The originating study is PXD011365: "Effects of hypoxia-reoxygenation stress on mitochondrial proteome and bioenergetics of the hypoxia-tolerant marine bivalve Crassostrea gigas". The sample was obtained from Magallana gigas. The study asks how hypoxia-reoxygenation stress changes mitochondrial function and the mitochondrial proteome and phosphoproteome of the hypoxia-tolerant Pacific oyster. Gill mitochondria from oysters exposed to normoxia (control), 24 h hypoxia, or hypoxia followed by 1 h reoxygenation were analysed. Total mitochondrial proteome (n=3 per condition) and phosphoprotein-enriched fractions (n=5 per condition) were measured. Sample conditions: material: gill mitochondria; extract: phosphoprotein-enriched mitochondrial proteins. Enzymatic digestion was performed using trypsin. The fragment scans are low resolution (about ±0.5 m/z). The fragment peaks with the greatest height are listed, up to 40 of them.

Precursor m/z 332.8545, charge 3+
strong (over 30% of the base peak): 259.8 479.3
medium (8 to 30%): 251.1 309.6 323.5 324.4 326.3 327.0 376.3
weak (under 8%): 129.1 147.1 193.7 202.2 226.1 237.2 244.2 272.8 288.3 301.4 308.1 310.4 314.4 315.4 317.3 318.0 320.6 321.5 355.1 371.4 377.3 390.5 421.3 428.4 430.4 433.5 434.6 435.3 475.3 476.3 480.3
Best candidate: HLLDDKQK
How sure: 0.95
Other possibilities: n/a
Mods: none | Elemental formula: C43H73N13O14 | Calculated mass: 995.5400 Da | Bonds covered: 3 of 7 | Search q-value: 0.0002 | Precursor neutral mass: 995.542 Da | Residues whose order the peaks leave open: H1-L2, L3-D4, D5-Q7
Fragment matches: y4^2 259.8 | b4 479.3 | precursor-H2O^3 327.0 | b2 251.1 | b4 isotope 480.3 | y1 147.1